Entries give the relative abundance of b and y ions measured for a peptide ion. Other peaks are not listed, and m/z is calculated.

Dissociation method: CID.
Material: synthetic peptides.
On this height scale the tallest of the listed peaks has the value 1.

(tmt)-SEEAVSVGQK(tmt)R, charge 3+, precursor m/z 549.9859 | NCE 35
446.245/0.100 <b2>
537.335/0.300 <y8^2>
575.287/0.100 <b3>
601.856/0.200 <y9^2>
646.325/0.200 <b4>
717.457/0.100 <y4>
737.419/0.500 <b10^2>
745.393/1.000 <b5>
832.425/0.100 <b6>

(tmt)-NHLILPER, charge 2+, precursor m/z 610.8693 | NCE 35
175.119/0.110 <y1>
314.195/0.020 <y5^2>
344.213/0.310 <b1>
354.224/0.060 <b4^2>
401.214/0.310 <y3>
410.766/0.020 <b5^2>
439.266/0.030 <y7^2>
459.292/0.030 <b6^2>
481.272/0.430 <b2>
514.298/0.370 <y4>
523.813/0.050 <b7^2>
594.356/0.550 <b3>
627.382/0.410 <y5>
707.440/0.750 <b4>
740.466/0.370 <y6>
820.524/1.000 <b5>
877.525/0.400 <y7>
1046.620/0.410 <b7>

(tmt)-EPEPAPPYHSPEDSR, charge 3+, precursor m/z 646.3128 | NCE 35
262.151/0.220 <y2>
345.656/0.040 <y6^2>
359.213/0.080 <b1>
377.178/0.050 <y3>
414.186/0.030 <y7^2>
495.717/0.030 <y8^2>
506.221/0.020 <y4>
544.244/0.060 <y9^2>
585.308/0.260 <b3>
592.770/1.000 <y10^2>
603.273/0.190 <y5>
624.317/0.200 <b9^2>
628.289/0.520 <y11^2>
667.833/0.060 <b10^2>
676.815/0.130 <y12^2>
682.361/0.020 <b4>
690.305/0.100 <y6>
716.359/0.010 <b11^2>
741.336/0.020 <y13^2>
753.398/0.650 <b5>
780.880/0.050 <b12^2>
789.863/0.050 <y14^2>
827.364/0.060 <y7>
838.394/0.450 <b13^2>
850.451/0.040 <b6>
881.910/0.060 <b14^2>
990.428/0.030 <y8>
1087.480/0.090 <y9>
1110.567/0.040 <b8>
1184.533/0.030 <y10>

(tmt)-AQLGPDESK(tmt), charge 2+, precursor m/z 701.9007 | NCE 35
301.207/0.240 <b1>
376.276/0.150 <y1>
402.719/0.020 <y5^2>
429.266/0.640 <b2>
431.229/0.020 <y6^2>
463.308/0.420 <y2>
542.350/0.600 <b3>
592.350/0.920 <y3>
599.371/0.430 <b4>
696.424/0.010 <b5>
707.377/0.040 <y4>
804.430/0.480 <y5>
811.451/0.980 <b6>
861.452/1.000 <y6>
940.494/0.290 <b7>
974.536/0.460 <y7>
1027.526/0.090 <b8>
1102.594/0.090 <y8>

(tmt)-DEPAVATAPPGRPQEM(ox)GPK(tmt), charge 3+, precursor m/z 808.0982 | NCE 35
345.197/0.333 <b1>
474.240/0.667 <b2>
642.330/0.333 <b4>
696.378/0.333 <b12^2>
719.887/0.500 <y11^2>
741.398/0.333 <b5>
755.406/0.167 <y12^2>
841.448/0.333 <y14^2>
873.455/0.333 <b15^2>
975.483/1.000 <b17^2>
984.520/0.333 <b8>
1039.549/0.167 <y18^2>

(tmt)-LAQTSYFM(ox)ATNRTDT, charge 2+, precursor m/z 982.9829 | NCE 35
343.254/0.071 <b1>
414.291/0.071 <b2>
542.350/0.071 <b3>
643.398/0.071 <b4>
815.416/0.143 <b12^2>
865.940/0.143 <b13^2>
893.493/0.143 <b6>
923.454/1.000 <b14^2>
1040.561/0.071 <b7>

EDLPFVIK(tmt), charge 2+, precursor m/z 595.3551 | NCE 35
245.077/0.080 <b2>
358.161/0.080 <b3>
376.276/0.530 <y1>
416.778/1.000 <y5^2>
455.214/0.010 <b4>
473.320/0.130 <y6^2>
489.360/0.770 <y2>
530.834/0.030 <y7^2>
588.428/0.150 <y3>
602.282/0.020 <b5>
701.350/0.280 <b6>
735.497/0.060 <y4>
814.435/0.200 <b7>
832.549/0.360 <y5>

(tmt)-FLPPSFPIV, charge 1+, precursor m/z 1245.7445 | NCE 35
377.239/0.030 <b1>
490.323/0.240 <b2>
587.375/0.040 <b3>
659.376/0.040 <y6>
756.429/1.000 <y7>
771.460/0.100 <b5>
869.513/0.160 <y8>
918.529/0.510 <b6>
1015.581/0.140 <b7>
1128.666/0.610 <b8>

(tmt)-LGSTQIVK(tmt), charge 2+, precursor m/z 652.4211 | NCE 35
343.254/0.360 <b1>
358.747/0.010 <y4^2>
376.276/1.000 <y1>
400.276/0.170 <b2>
452.787/0.010 <y6^2>
475.344/0.650 <y2>
487.308/0.260 <b3>
588.428/0.630 <y3>
716.487/0.730 <y4>
817.534/0.430 <y5>
829.498/0.610 <b6>
904.567/0.180 <y6>
928.567/0.650 <b7>
961.588/0.780 <y7>

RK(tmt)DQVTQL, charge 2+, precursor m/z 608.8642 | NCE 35
260.160/0.017 <y2>
361.208/0.052 <y3>
379.230/0.155 <b4^2>
428.764/0.086 <b5^2>
479.288/0.207 <b6^2>
514.366/0.086 <b2>
530.814/0.276 <y7^2>
543.317/1.000 <b7^2>
588.335/0.241 <y5>
629.393/0.604 <b3>
703.362/0.017 <y6>
757.452/0.034 <b4>
856.520/0.086 <b5>
957.568/0.069 <b6>
1060.620/0.224 <y7>

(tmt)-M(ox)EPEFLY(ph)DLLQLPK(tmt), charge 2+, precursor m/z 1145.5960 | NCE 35
376.276/0.180 <y1>
377.206/0.060 <b1>
473.328/1.000 <y2>
506.248/0.170 <b2>
586.413/0.250 <y3>
603.301/0.060 <b3>
706.394/0.010 <y9^2>
714.471/0.210 <y4>
732.344/0.130 <b4>
779.928/0.030 <y10^2>
827.555/0.100 <y5>
844.449/0.030 <y11^2>
879.412/0.100 <b5>
892.975/0.040 <y12^2>
940.639/0.380 <y6>
957.497/0.070 <y13^2>
992.496/0.110 <b6>
1055.666/0.160 <y7>
1235.526/0.090 <b7>
1298.696/0.080 <y8>
1350.553/0.250 <b8>
1411.780/0.080 <y9>
1463.637/0.090 <b9>
1558.848/0.150 <y10>
1576.721/0.190 <b10>
1687.891/0.040 <y11>
1704.779/0.250 <b11>
1784.944/0.300 <y12>
1817.863/0.410 <b12>
1913.986/0.030 <y13>
1914.916/0.020 <b13>

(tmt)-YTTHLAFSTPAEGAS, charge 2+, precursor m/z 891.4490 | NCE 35
363.151/0.020 <y4>
494.281/0.020 <b2>
531.241/0.510 <y6>
532.292/0.210 <b7^2>
575.808/0.030 <b8^2>
595.329/0.060 <b3>
626.332/0.060 <b9^2>
632.289/0.090 <y7>
674.859/0.010 <b10^2>
710.377/0.220 <b11^2>
719.321/0.060 <y8>
732.388/0.130 <b4>
774.898/0.670 <b12^2>
803.409/0.560 <b13^2>
838.928/1.000 <b14^2>
845.472/0.280 <b5>
866.389/0.080 <y9>
916.509/0.310 <b6>
937.426/0.050 <y10>
1050.510/0.020 <y11>
1063.577/0.400 <b7>
1150.609/0.130 <b8>
1187.569/0.020 <y12>
1251.657/0.320 <b9>
1419.747/0.020 <b11>

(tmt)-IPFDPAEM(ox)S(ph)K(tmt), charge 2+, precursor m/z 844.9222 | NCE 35
343.254/0.250 <b1>
376.276/0.200 <y1>
445.698/0.020 <y5^2>
494.225/0.010 <y6^2>
543.274/0.020 <y2>
551.738/0.010 <y7^2>
587.375/0.030 <b3>
625.272/0.080 <y8^2>
673.799/0.070 <y9^2>
690.310/0.040 <y3>
702.402/1.000 <b4>
799.455/0.040 <b5>
819.352/0.030 <y4>
870.492/0.010 <b6>
890.389/0.120 <y5>
987.442/0.610 <y6>
999.535/0.050 <b7>
1102.469/0.020 <y7>
1146.570/0.010 <b8>
1249.537/0.080 <y8>
1313.569/0.020 <b9>
1346.590/0.210 <y9>